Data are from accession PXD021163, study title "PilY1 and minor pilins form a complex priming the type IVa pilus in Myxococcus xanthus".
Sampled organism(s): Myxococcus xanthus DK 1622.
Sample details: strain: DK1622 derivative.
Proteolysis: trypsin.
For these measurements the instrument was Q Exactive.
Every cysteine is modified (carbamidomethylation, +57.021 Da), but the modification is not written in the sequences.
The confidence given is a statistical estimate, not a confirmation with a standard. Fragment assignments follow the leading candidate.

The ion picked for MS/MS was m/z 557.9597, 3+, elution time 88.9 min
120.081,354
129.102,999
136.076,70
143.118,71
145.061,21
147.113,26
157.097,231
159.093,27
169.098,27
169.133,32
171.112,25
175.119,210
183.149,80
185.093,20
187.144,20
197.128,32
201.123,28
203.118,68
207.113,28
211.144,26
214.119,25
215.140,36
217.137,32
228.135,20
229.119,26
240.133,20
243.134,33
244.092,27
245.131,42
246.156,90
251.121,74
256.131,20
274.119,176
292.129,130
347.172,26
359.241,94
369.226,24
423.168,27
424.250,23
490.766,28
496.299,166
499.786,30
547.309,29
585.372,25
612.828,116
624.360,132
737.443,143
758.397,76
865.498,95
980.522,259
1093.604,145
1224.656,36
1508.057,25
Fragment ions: y1 +R 175.119, y2 +A 246.156, y3 +L 359.241, y4 +H 496.299, y5 +Q 624.360, y6 +L 737.443, y6++ 369.226, y7 +Q 865.498, y8 +D 980.522, y8++ 490.766, y9 +L 1093.604, y9++ 547.309, y10 +M 1224.656, y10++ 612.828, y13++ +GSF 758.397, b2 +GV 157.097, b3 +G 214.119, a2 129.102, int(GS) 145.061, int(LD-CO) 201.123, int(ML-CO) 217.137, int(LD) 229.119, int(DQ) 244.092, int(ML) 245.131, int(GSF-H2O) 274.119, int(GSF) 292.129, int(GSFM) 423.168, imm. F 120.081
Possible sequences:
* GVGSFMLDQLQHLAR | 99%
Modifications: none; Elemental formula: C73H118N22O21S; Intensity explained: 81%; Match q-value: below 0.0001; Protein match: Acetyltransferase, GNAT family (MXAN_6182, Q1CZ60); Species: Myxococcus xanthus; Order not shown by the fragments: G1-V2, S4-F5